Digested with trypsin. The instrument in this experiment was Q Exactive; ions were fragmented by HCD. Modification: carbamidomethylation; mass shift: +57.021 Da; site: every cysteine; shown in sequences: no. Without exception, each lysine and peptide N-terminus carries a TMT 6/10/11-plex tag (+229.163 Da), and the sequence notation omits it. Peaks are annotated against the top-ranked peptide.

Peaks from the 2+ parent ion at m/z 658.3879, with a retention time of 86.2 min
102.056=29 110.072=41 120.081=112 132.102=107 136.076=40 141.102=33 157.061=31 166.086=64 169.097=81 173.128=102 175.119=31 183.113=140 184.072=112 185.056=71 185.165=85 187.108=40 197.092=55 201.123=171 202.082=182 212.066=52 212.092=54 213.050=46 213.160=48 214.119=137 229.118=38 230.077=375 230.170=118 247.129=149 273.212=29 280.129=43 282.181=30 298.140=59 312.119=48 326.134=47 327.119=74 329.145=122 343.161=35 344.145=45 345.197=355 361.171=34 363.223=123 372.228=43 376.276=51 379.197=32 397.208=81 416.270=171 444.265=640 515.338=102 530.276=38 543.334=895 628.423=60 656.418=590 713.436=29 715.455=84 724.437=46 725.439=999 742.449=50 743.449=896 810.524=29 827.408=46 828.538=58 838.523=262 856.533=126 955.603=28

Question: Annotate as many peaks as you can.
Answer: 725.439 b5-H2O, 743.449 b5, 543.334 b3, 444.265 b2, 656.418 b4, 230.077 ND internal, 345.197 b1, 838.523 b6-H2O, 202.082 ND-CO internal, 201.123 LS internal, 416.270 a2, 247.129 y2, 183.113 LS-H2O internal, 214.119 VN internal, 856.533 b6, 329.145 VND internal, 230.170 intact tag, 132.102 y1, 173.128 LS-CO internal, 515.338 a3, 185.165 VL-CO internal, 715.455 a5, 628.423 a4, 828.538 a6, 213.160 VL internal, 344.145 y3-NH3, 229.118 y2-H2O, 343.161 y3-H2O, 361.171 y3, 955.603 b7

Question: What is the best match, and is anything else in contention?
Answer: DVVLSIVNDL, probability 99%

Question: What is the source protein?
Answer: Collagen alpha-3(VI) chain (COL6A3, P12111), residues 2423 to 2432.

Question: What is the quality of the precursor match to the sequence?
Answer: Error in ppm: +1.1 (calculated m/z 658.3872).

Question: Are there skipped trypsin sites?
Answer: No, none.

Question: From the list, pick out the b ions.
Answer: b1, b2, b3, b4, b5, b6 and b7.